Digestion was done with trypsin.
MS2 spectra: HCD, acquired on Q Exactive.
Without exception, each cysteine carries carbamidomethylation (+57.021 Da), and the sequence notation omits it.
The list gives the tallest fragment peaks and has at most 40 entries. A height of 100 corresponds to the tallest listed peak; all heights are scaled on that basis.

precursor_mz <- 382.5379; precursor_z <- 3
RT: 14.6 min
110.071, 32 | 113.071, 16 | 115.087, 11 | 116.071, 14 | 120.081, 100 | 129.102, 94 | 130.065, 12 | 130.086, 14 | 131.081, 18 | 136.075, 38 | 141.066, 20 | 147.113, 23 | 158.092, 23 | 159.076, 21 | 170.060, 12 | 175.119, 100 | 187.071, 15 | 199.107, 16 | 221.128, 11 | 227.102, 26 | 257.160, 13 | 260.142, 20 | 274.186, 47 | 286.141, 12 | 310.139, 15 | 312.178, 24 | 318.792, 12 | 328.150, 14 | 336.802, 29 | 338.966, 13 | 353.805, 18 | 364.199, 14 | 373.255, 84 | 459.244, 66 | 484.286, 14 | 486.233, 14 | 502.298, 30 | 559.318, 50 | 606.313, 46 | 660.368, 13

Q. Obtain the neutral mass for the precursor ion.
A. The value is 1144.592 Da, the product of (m/z − 1.00728) and 3.

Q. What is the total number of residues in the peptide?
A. The peptide has 10 residues.

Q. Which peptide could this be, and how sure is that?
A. KMPETGEVVR
Confidence: 99%

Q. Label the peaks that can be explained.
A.
175.12  y1
274.19  y2
373.26  y3
502.30  y4
559.32  y5
660.37  y6
260.14  b2
486.23  b4
158.09  y1-NH3
257.16  y2-NH3
484.29  y4-H2O
286.14  int(GEV)
310.14  int(PET-H2O)
328.15  int(PET)

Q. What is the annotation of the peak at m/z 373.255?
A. The ion y3 gives the peak at m/z 373.255; it corresponds to the last 3 residues (VVR), charge 1+.